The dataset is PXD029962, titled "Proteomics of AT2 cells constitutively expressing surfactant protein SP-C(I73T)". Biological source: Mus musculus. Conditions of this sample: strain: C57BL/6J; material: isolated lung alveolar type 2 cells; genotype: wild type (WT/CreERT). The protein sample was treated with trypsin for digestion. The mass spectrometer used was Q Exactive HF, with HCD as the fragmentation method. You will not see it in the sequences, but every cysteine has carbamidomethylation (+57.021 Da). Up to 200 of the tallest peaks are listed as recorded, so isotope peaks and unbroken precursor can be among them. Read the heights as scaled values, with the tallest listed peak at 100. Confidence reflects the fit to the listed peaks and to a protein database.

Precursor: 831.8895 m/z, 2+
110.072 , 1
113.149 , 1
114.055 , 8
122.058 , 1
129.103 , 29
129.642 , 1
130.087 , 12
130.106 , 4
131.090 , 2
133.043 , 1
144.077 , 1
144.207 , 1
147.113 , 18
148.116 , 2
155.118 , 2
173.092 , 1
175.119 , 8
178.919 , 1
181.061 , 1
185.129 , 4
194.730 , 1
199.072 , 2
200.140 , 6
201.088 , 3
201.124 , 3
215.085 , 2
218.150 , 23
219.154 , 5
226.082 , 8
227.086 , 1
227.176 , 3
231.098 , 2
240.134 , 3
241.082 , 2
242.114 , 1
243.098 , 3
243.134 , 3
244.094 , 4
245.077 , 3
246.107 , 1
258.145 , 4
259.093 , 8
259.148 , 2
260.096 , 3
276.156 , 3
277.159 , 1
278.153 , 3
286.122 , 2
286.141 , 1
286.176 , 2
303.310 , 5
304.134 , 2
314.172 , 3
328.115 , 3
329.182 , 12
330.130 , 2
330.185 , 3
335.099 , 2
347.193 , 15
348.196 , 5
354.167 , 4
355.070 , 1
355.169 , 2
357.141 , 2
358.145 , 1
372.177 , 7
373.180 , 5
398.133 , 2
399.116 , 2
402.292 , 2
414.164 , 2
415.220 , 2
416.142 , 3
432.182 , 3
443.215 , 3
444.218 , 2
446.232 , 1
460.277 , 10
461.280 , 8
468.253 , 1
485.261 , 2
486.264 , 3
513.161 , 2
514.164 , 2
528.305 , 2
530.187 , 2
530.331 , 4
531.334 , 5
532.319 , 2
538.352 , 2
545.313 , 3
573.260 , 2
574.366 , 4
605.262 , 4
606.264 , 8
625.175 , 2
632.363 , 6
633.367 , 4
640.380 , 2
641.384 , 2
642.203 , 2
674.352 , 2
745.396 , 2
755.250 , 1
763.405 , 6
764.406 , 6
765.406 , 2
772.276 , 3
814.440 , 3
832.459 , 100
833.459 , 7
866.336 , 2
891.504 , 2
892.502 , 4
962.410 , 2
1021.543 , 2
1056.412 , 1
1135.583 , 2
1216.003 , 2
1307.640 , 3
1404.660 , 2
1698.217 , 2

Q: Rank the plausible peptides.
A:
- (ac)-AENGDNEKMTALEAK (99%)

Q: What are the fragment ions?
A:
- y1, 147.11
- y2, 218.15
- y3, 347.19
- y4, 460.28
- y6, 632.36
- y7, 763.41
- y8, 891.50
- b1, 114.06
- b2, 243.10
- b3, 357.14
- b4, 414.16
- b7, 772.28
- y1-H2O, 129.10
- y1-NH3, 130.09
- y2-H2O, 200.14
- y2-NH3, 201.12
- y3-H2O, 329.18
- y7-H2O, 745.40
- b7-NH3, 755.25
- internal-MTA-H2O, 286.12
- internal-TAL, 286.18
- internal-MTA, 304.13
- internal-ALE, 314.17
- internal-TALE, 415.22
- internal-ENGD, 416.14
- y1-H2O 13C, 130.11
- y1-NH3 13C, 131.09
- y1 13C, 148.12
- y2 13C, 219.15
- y3-H2O 13C, 330.19
- y3 13C, 348.20
- y6 13C, 633.37
- y7 13C, 764.41
- y7 13C2, 765.41

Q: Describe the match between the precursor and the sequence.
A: Referenced to the computed m/z of 831.8856, the error is +4.7 ppm.